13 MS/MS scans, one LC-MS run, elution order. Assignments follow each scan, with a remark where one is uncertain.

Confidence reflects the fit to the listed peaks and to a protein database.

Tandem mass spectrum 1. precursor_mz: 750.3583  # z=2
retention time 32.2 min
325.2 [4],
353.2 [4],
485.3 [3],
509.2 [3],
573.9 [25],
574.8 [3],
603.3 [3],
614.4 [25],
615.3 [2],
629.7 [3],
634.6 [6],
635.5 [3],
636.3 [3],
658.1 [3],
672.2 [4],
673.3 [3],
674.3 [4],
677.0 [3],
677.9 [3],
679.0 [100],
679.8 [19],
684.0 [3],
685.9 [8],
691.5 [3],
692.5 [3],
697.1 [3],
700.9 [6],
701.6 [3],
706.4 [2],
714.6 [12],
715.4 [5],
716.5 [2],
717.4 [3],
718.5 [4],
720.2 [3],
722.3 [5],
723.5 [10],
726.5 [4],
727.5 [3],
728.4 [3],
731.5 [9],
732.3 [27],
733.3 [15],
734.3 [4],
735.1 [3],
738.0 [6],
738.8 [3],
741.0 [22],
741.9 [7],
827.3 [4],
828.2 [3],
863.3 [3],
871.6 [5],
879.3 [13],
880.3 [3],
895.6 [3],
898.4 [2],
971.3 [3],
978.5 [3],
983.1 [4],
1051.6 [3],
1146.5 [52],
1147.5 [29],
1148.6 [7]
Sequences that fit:
- AAPLPADEDEDSLR picked at isotope +1, 99%
What each peak is: y8 = 978.5; y10 = 1146.5; y10 2+ = 573.9; y12 2+ = 679.0; y13 2+ = 714.6; b4 = 353.2; a4 = 325.2; p-H2O 2+ = 741.0; y10 M+1 = 1147.5

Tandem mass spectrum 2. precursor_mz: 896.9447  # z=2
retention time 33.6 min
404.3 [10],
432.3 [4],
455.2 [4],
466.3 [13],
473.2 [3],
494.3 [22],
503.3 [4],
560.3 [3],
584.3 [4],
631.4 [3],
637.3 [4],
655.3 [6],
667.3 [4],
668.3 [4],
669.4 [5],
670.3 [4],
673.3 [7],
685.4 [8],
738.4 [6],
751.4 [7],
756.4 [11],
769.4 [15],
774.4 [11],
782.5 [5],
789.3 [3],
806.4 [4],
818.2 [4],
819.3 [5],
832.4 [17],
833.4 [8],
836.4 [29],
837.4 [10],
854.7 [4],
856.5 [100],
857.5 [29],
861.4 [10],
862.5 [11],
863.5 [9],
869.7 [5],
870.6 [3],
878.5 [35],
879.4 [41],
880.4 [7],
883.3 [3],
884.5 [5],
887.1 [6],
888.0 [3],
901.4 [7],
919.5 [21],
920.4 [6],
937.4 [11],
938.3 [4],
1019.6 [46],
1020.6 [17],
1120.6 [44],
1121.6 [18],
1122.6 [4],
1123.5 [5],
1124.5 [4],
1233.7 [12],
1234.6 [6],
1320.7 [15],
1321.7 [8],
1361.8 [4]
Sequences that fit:
- SADAGASLTYPQQAGTVR, 99%
What each peak is: y4 = 432.3; y5 = 503.3; y6 = 631.4; y8 = 856.5; y9 = 1019.6; y10 = 1120.6; y11 = 1233.7; y12 = 1320.7; b6 = 473.2; b7 = 560.3; b8 = 673.3; b9 = 774.4; b10 = 937.4; b14 = 1361.8; b6-H2O = 455.2; b8-H2O = 655.3; b9-H2O = 756.4; b10-H2O = 919.5; y8 M+1 = 857.5; b10-H2O M+1 = 920.4; b10 M+1 = 938.3; y9 M+1 = 1020.6; y10 M+1 = 1121.6; y11 M+1 = 1234.6; y12 M+1 = 1321.7

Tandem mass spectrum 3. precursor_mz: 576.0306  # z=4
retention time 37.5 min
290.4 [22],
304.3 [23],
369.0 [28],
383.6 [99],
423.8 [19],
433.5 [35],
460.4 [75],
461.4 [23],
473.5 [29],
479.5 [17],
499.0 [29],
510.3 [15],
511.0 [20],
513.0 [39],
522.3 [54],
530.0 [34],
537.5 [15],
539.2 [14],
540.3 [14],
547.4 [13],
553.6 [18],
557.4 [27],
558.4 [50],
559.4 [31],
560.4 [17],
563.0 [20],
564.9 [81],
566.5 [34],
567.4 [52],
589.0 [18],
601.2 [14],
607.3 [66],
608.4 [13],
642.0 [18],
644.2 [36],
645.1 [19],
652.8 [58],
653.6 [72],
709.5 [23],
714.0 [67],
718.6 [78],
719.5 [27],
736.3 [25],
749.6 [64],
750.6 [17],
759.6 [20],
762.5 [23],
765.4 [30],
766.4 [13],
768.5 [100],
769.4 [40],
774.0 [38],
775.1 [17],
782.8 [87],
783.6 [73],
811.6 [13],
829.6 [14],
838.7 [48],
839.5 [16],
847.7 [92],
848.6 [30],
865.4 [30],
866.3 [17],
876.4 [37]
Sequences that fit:
- RGM[Oxidation]VFEEMQRPGTPMYNIK picked at isotope +1, 99%
What each peak is: y6 = 765.4; y9 2+ = 511.0; y10 2+ = 589.0; y11 2+ = 652.8; y12 2+ = 718.6; y13 2+ = 782.8; y14 2+ = 847.7; b5 = 607.3; b5 2+ = 304.3; b6 = 736.3; b7 = 865.4; b8 2+ = 499.0; b9 2+ = 563.0; b13 2+ = 768.5; b5 M+1 = 608.4; y6 M+1 = 766.4

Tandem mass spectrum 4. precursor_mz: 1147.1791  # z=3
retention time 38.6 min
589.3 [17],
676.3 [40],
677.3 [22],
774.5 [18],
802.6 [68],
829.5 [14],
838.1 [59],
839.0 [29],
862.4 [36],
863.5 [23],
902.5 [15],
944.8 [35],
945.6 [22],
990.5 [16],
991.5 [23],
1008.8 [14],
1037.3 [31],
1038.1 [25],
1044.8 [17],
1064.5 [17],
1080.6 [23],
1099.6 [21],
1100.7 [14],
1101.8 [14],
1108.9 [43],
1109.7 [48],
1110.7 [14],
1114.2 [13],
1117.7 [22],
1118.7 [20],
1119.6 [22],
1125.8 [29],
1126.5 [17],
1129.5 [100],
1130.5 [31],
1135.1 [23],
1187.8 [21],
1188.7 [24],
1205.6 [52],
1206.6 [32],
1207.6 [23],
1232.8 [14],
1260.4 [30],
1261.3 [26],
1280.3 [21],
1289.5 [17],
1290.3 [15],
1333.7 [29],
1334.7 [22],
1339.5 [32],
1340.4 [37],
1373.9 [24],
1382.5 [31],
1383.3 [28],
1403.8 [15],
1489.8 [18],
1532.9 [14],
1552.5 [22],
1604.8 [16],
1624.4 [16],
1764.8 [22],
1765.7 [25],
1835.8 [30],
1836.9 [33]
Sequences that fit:
- TENFERVKESLAMTAGPSGGDGGDAEGADGGADGGR picked at isotope +1, 40%
What each peak is: y7 = 589.3; y20 2+ = 838.1; b11 = 1333.7; b16 = 1764.8; b21-H2O 2+ = 1080.6; y26 2+ or b22-NH3 2+ = 1109.7; b11 M+1 = 1334.7; b16 M+1 = 1765.7

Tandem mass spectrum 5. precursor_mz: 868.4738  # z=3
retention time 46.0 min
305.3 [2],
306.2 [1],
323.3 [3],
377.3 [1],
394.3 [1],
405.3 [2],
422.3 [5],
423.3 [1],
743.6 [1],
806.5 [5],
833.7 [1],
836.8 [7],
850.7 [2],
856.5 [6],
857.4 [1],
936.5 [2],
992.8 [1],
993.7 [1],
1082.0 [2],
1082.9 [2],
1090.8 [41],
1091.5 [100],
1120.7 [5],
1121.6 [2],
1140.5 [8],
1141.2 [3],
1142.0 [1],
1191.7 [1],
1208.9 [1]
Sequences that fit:
- ANHVPVIAQLRPGIVELSSGADTEK picked at isotope +2, 90%
What each peak is: y16 2+ = 836.8; y21 2+ = 1090.8; y22 2+ = 1140.5; y23 3+ = 806.5; b3 = 323.3; b4 = 422.3; y21-H2O 2+ = 1082.0; b4 M+1 = 423.3

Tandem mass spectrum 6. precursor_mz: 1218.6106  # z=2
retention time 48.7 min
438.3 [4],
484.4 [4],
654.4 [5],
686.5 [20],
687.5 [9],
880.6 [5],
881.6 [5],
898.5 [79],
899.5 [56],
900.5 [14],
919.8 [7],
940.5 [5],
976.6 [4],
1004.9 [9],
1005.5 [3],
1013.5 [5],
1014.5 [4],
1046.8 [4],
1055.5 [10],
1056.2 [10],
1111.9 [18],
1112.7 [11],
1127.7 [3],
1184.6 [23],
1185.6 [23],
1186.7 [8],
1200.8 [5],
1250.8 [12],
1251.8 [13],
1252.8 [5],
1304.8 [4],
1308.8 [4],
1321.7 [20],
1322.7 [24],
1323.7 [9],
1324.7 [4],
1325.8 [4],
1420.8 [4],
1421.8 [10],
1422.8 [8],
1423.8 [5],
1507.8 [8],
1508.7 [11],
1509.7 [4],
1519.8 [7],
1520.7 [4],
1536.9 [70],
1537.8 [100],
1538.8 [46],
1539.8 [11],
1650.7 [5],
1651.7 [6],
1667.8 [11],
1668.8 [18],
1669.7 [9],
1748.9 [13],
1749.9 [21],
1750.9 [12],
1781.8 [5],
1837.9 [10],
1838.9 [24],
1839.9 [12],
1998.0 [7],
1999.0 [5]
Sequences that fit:
- IVITGIGIC[Carbamidomethyl]SVHGN[Deamidated]DPDTFYQK picked at isotope +1, 90%
What each peak is: y3 = 438.3; y5 = 686.5; y7 = 898.5; y8 = 1013.5; y10 = 1185.6; y11 = 1322.7; y12 = 1421.8; y13 = 1508.7; y14 = 1668.8; y15 = 1781.8; y16 = 1838.9; y17 2+ = 976.6; y19 2+ = 1055.5; b5 = 484.4; b7 = 654.4; b12 = 1250.8; b15 = 1537.8; b17 = 1749.9; b19 = 1998.0; y7-H2O = 880.6; y7-NH3 = 881.6; y11-H2O = 1304.8; y14-H2O = 1650.7; y14-NH3 = 1651.7; b15-H2O = 1519.8; y5 M+1 = 687.5; y7 M+1 = 899.5; y10 M+1 = 1186.7; y11 M+1 = 1323.7; y13 M+1 = 1509.7; b15 M+1 = 1538.8; y14 M+1 = 1669.7; b17 M+1 = 1750.9; y16 M+1 = 1839.9; b19 M+1 = 1999.0

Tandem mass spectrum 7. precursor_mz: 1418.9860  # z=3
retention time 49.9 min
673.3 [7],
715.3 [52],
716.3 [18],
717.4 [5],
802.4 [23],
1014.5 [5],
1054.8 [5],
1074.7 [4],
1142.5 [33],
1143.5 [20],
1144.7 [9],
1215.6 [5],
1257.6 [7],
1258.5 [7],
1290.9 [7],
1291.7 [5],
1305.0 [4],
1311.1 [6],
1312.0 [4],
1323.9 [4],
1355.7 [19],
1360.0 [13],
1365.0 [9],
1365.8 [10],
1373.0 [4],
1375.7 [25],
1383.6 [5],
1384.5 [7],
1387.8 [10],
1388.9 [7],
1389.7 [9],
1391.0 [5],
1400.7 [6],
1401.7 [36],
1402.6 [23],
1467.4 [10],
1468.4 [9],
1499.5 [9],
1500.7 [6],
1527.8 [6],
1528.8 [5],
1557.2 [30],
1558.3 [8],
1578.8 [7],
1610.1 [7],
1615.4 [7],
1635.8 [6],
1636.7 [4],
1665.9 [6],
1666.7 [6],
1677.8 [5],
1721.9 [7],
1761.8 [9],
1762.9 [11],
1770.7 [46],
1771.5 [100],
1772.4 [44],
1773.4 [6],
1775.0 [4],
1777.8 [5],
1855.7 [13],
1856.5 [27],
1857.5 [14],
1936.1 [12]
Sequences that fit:
- DAVVC[Carbamidomethyl]PAPDTPVEKPVVTC[Carbamidomethyl]PSGVTAAC[Carbamidomethyl]FADPC[Carbamidomethyl]AVPPADC[Carbamidomethyl]R picked at isotope +1, 90%
What each peak is: y6 = 715.3; y10 = 1142.5; y11 = 1257.6; y14 = 1635.8; y16 = 1777.8; y33 2+ = 1771.5; y35 2+ = 1855.7; b17 = 1775.0; b29 2+ = 1499.5; b34 2+ = 1770.7; b34-NH3 2+ or b34-H2O 2+ = 1761.8; y6 M+1 = 716.3; y10 M+1 = 1143.5; y14 M+1 = 1636.7

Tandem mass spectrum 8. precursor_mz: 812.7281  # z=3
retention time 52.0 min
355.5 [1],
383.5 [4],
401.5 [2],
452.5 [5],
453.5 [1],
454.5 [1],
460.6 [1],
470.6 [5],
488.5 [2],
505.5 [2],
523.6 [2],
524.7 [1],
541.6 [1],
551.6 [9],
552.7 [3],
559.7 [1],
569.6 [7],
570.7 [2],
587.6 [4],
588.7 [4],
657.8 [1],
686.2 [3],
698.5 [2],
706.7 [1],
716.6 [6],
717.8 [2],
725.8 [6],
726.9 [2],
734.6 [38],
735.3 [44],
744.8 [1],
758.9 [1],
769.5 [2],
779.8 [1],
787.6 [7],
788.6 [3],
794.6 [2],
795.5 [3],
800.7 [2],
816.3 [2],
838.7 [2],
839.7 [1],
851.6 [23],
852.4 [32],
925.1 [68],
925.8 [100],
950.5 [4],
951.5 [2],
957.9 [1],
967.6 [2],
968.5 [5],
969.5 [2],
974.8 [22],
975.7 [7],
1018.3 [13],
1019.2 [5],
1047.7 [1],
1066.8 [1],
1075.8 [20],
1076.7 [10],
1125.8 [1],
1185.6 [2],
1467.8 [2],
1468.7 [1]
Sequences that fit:
- EGVDSVFAYPGGASMEIHQALTR picked at isotope +1, 99%
What each peak is: y7 = 838.7; y13 2+ = 686.2; y16 2+ = 851.6; y18 2+ = 974.8; y19 2+ = 1018.3; y20 2+ = 1075.8; b6 = 587.6; b9 = 968.5; b15 2+ = 735.3; b4-H2O = 383.5; b5-H2O = 470.6; b6-H2O = 569.6; b7-H2O = 716.6; b8-H2O = 787.6; b7 or y14 2+ = 734.6; b6-H2O M+1 = 570.7; b7-H2O M+1 = 717.8; b8-H2O M+1 = 788.6; y7 M+1 = 839.7; b9 M+1 = 969.5

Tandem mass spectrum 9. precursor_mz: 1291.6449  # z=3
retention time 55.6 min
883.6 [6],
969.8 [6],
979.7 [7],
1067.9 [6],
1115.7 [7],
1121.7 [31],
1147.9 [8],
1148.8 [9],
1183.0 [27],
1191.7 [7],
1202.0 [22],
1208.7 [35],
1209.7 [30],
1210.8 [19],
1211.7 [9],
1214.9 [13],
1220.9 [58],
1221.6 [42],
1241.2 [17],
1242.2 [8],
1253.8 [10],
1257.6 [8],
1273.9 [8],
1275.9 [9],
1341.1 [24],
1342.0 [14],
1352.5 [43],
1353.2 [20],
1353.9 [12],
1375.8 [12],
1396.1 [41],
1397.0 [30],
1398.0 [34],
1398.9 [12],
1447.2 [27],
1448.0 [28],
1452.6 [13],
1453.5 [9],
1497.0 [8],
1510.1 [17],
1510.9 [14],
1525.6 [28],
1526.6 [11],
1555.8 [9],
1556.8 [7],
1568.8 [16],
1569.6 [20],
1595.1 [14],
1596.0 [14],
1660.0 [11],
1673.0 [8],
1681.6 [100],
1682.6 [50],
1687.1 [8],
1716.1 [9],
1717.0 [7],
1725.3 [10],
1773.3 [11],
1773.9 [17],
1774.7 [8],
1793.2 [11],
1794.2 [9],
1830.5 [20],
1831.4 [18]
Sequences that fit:
- LVGGPSPQSGVVLLSWC[Carbamidomethyl]GYSGTLSMQ[Deamidated]PTQHLETDLR picked at isotope +1, 45%
- LVGGPSPQSGVVLLSWC[Carbamidomethyl]GYSGTLSMQPTQ[Deamidated]HLETDLR picked at isotope +1, 30%
What each peak is for the leading candidate: y7 = 883.6; y19 2+ = 1067.9; y21 2+ = 1241.2; y23 2+ = 1341.1; y24 2+ = 1398.0; y25 2+ = 1447.2; y26 2+ = 1497.0; y27 2+ = 1525.6; y28 2+ = 1568.8; y30 2+ = 1681.6; y30 3+ = 1121.7; y31 2+ = 1725.3; y32 2+ = 1773.3; y34 2+ = 1830.5; y34 3+ = 1220.9; y35 3+ = 1253.8; y12-NH3 = 1452.6; b24 2+ or y33 3+ = 1202.0; y12-NH3 M+1 = 1453.5

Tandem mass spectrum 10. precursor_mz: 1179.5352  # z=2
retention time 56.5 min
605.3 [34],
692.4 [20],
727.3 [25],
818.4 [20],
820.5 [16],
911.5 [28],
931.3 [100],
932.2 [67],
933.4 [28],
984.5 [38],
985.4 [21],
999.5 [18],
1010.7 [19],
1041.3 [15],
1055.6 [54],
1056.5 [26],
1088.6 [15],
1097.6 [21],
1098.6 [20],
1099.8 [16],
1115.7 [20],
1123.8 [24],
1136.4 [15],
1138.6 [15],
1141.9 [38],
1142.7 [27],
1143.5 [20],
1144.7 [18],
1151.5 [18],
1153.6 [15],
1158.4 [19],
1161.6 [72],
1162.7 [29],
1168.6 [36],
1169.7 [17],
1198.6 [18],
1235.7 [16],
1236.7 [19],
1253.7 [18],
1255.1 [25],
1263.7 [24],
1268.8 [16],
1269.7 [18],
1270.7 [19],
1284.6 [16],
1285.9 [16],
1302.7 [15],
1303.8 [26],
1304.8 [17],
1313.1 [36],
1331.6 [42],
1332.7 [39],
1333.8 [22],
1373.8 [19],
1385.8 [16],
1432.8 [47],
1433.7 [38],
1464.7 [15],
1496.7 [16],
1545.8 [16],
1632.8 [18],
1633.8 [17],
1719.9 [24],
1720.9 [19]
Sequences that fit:
- FMC[Carbamidomethyl]QASSLTYLAEQGFDFNK picked at isotope +1, 90%
What each peak is: y6 = 727.3; y8 = 984.5; y9 = 1055.6; y10 = 1168.6; y11 = 1331.6; y12 = 1432.8; y13 = 1545.8; y14 = 1632.8; y15 = 1719.9; b11 = 1302.7; b12 = 1373.8; b11-H2O = 1284.6; y8 M+1 = 985.4; y9 M+1 = 1056.5; y10 M+1 = 1169.7; y11 M+1 = 1332.7; y12 M+1 = 1433.7; y14 M+1 = 1633.8; y15 M+1 = 1720.9

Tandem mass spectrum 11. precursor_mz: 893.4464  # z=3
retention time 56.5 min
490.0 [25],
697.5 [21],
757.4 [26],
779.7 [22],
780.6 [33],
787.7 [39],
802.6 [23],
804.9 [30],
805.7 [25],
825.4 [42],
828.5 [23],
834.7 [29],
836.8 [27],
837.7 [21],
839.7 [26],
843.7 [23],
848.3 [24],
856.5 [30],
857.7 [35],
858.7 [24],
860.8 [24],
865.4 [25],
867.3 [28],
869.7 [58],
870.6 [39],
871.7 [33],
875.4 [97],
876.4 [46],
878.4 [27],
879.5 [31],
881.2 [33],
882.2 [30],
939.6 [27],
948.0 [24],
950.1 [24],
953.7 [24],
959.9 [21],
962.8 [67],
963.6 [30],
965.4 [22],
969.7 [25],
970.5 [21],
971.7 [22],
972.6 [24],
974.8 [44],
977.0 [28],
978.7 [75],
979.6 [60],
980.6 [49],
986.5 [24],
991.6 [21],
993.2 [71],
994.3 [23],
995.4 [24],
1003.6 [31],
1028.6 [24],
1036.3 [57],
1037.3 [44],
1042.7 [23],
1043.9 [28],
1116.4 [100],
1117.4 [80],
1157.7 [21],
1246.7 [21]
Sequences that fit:
- GFLQC[Carbamidomethyl]FWEC[Carbamidomethyl]GGTLAAPAIASGVVHK picked at isotope +2, 85%
What each peak is: y7 = 697.5; y10 = 978.7; y10 2+ = 490.0; y17 2+ = 804.9; y18 2+ = 869.7; y19 2+ = 962.8; y20 2+ = 1036.3; y21 2+ = 1116.4; b7 = 939.6; y10 M+1 = 979.6

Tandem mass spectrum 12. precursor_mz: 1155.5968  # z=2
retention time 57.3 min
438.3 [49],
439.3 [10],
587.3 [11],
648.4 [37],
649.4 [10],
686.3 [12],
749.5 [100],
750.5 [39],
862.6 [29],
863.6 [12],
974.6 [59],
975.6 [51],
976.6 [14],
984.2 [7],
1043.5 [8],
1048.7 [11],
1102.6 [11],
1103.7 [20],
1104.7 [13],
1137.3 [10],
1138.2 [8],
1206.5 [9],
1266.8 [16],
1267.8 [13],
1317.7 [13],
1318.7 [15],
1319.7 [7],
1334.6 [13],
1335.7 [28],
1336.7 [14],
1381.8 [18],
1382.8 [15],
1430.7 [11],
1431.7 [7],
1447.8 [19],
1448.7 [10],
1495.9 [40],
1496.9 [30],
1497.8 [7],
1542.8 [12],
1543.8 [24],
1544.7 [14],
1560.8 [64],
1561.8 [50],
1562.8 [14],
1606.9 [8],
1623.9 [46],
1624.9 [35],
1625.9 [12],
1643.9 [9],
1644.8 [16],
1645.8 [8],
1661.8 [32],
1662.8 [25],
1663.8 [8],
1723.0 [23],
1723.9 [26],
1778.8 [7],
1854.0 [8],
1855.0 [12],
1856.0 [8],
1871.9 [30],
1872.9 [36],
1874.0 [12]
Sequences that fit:
- DVEGWVQNDYQLLTPLPPPK picked at isotope +1, 98%
What each peak is: y4 = 438.3; y6 = 648.4; y7 = 749.5; y8 = 862.6; y10 = 1103.7; y11 = 1266.8; y12 = 1381.8; y13 = 1495.9; y14 = 1623.9; y15 = 1723.0; b5 = 587.3; b6 = 686.3; b9 = 1043.5; b10 = 1206.5; b11 = 1334.6; b12 = 1447.8; b13 = 1560.8; b14 = 1661.8; b16 = 1871.9; y14-NH3 = 1606.9; y17-H2O 2+ = 974.6; b11-NH3 = 1317.7; b12-NH3 = 1430.7; b13-H2O = 1542.8; b13-NH3 = 1543.8; b14-H2O = 1643.9; b14-NH3 = 1644.8; b16-H2O = 1854.0; y4 M+1 = 439.3; y6 M+1 = 649.4; y7 M+1 = 750.5; y8 M+1 = 863.6; y10 M+1 = 1104.7; y11 M+1 = 1267.8; y12 M+1 = 1382.8; b12-NH3 M+1 = 1431.7; b12 M+1 = 1448.7; y13 M+1 = 1496.9; b13-NH3 M+1 = 1544.7; b13 M+1 = 1561.8; y14 M+1 = 1624.9; b14-NH3 M+1 = 1645.8; b14 M+1 = 1662.8; y15 M+1 = 1723.9; b16 M+1 = 1872.9

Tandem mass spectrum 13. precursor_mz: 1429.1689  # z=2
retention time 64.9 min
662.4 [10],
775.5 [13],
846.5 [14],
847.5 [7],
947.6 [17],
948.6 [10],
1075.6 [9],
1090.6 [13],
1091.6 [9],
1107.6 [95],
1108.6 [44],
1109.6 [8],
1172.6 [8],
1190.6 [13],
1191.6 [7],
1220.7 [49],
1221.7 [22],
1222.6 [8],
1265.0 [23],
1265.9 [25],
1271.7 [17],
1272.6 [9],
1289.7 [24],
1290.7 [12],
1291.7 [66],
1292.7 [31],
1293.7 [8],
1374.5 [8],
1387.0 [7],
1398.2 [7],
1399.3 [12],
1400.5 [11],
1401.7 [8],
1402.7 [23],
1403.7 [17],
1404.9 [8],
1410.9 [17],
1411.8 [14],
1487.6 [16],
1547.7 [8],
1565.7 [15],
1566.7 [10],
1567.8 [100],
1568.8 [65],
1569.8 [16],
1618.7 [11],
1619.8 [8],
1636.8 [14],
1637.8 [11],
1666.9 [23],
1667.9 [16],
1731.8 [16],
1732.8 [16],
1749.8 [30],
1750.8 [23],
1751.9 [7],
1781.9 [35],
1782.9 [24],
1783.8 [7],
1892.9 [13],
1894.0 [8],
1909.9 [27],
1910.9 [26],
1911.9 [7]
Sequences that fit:
- VDIDGTQSMQDVFEAIC[Carbamidomethyl]TALDETVAK picked at isotope +1, 90%
What each peak is: y6 = 662.4; y7 = 775.5; y8 = 846.5; y10 = 1107.6; y11 = 1220.7; y12 = 1291.7; y14 = 1567.8; y15 = 1666.9; y16 = 1781.9; b10 = 1075.6; b11 = 1190.6; b12 = 1289.7; b14 = 1565.7; b15 = 1636.8; b16 = 1749.8; y10-NH3 = 1090.6; y13-H2O = 1402.7; b11-H2O = 1172.6; b12-H2O = 1271.7; b14-H2O = 1547.7; b16-H2O = 1731.8; y9 or b9 = 947.6; y17-NH3 or b17-NH3 = 1892.9; b17 or y17 = 1909.9; y8 M+1 = 847.5; y10-NH3 M+1 = 1091.6; y10 M+1 = 1108.6; b11 M+1 = 1191.6; y11 M+1 = 1221.7; b12 M+1 = 1290.7; y12 M+1 = 1292.7; b14 M+1 = 1566.7; y14 M+1 = 1568.8; b15 M+1 = 1637.8; y15 M+1 = 1667.9; b16 M+1 = 1750.8; y16 M+1 = 1782.9

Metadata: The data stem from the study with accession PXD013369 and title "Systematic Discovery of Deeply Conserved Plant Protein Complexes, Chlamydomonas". Sample source (organism): Chlamydomonas reinhardtii. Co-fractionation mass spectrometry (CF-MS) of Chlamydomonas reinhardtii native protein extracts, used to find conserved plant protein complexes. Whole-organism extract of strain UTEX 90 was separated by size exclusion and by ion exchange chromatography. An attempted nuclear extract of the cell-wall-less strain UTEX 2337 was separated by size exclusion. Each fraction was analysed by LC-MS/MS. Conditions of this sample: run type: fraction series; material: whole cells; fraction: 50. The proteins underwent trypsin digestion. Method used for fragmentation: CID. Fragment tolerance: 0.5 m/z.